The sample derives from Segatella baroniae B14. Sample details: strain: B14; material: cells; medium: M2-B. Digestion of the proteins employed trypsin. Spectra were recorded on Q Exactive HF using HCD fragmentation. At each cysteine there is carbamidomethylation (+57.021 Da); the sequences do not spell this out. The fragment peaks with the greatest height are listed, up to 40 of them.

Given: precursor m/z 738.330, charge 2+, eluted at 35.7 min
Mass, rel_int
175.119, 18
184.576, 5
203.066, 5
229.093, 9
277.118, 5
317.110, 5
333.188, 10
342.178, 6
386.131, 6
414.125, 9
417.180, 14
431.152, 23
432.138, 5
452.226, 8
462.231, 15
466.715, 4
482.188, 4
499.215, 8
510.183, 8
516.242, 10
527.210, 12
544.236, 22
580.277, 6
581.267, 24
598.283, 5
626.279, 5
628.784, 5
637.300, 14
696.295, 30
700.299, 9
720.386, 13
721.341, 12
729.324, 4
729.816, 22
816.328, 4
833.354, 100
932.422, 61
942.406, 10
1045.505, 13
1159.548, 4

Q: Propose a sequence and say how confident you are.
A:
1) SDNNLVHDENYR (almost certain)

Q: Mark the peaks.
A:
* 175.119 = y1 +R
* 452.226 = y3 +NY
* 581.267 = y4 +E
* 696.295 = y5 +D
* 833.354 = y6 +H
* 417.180 = y6++
* 932.422 = y7 +V
* 466.715 = y7++
* 1045.505 = y8 +L
* 1159.548 = y9 +N
* 580.277 = y9++
* 637.300 = y10++ +N
* 203.066 = b2 +SD
* 317.110 = b3 +N
* 431.152 = b4 +N
* 544.236 = b5 +L
* 816.328 = y6-NH3
* 628.784 = y10-NH3++
* 414.125 = b4-NH3
* 527.210 = b5-NH3
* 626.279 = b6-NH3
* 516.242 = a5
* 729.324 = parent-H2O++
* 729.816 = parent-NH3++
* 229.093 = int(NN)
* 342.178 = int(NNL)

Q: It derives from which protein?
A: Alpha amylase, catalytic domain protein (PBR_0328, D8DXX9), residues 280 to 291.

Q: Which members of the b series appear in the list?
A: b2, b3, b4 and b5.

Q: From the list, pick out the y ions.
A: y1, y3, y4, y5, y6, y7, y8, y9 and y10.

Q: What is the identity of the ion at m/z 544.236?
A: m/z 544.236, ion b5, the first 5 residues (SDNNL), charge 1+.